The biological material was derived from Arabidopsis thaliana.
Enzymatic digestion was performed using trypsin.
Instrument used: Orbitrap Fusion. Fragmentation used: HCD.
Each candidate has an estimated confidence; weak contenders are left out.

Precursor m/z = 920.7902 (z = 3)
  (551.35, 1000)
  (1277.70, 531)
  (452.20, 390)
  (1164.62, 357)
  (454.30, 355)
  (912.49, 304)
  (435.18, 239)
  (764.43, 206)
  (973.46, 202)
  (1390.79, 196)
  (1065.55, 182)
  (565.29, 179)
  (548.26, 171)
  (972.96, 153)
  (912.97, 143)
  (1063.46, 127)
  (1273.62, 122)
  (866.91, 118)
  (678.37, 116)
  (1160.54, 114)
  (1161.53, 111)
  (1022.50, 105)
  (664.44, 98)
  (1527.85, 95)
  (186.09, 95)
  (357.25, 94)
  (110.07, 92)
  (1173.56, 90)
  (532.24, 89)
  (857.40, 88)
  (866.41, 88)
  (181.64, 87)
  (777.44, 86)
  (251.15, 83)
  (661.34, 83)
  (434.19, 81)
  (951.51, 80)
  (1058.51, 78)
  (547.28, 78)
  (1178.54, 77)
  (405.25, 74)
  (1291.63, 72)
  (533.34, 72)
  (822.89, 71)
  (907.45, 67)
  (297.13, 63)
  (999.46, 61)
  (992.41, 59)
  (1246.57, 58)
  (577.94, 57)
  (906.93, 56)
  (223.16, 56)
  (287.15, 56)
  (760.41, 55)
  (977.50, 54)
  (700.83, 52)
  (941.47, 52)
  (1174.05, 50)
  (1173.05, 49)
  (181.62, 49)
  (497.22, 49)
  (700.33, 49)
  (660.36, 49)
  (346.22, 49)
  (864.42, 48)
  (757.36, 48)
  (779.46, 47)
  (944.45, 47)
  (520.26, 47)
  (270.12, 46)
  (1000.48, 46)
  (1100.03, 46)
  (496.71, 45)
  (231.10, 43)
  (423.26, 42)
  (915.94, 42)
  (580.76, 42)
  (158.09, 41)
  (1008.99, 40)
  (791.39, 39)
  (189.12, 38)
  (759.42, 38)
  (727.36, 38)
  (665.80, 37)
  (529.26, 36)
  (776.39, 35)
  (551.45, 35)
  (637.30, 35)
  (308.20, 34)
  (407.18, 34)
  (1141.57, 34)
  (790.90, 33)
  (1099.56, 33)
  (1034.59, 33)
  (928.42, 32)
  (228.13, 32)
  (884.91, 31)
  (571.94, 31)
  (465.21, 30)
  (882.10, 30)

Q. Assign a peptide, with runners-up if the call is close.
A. RSAEYM(+15.99)THAPLGSLNSVGGVATEINAV (confidence 99%)

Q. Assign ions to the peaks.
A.
imm(H): 110.07
b(3)^2+: 158.09
y(2): 189.12
internal-GVA: 228.13
b(8)^2+: 496.71
b(9)^2+: 532.24
b(10)^2+: 580.76
b(11)^2+: 637.30
b(12)^2+: 665.80
b(13)-H2O^2+: 700.33
b(13)-NH3^2+: 700.83
b(14)-NH3^2+: 757.36
b(15)^2+: 822.89
b(16)-H2O^2+: 857.40
b(16)^2+: 866.41
b(16)^2+ isotope: 866.91
b(17)-H2O^2+: 906.93
b(17)-NH3^2+: 907.45
y(10)-H2O: 912.49
b(17)^2+: 915.94
b(8)-CH4SO: 928.42
b(18)^2+: 944.45
b(19)^2+: 972.96
b(19)^2+ isotope: 973.46
b(8): 992.41
b(9)-CH4SO: 999.46
b(20)^2+: 1022.50
b(9): 1063.46
y(12)-NH3: 1099.56
b(22)-NH3^2+: 1100.03
b(23)^2+: 1173.05
b(23)^2+ isotope: 1173.56
b(11): 1273.62

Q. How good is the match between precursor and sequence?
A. The error is -2.2 ppm relative to the theoretical m/z of 920.7922.

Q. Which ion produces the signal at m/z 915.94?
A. m/z 915.94 = b(17)^2+; the first 17 residues (RSAEYMTHAPLGSLNSV), charge 2+.

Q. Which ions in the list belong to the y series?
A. y2.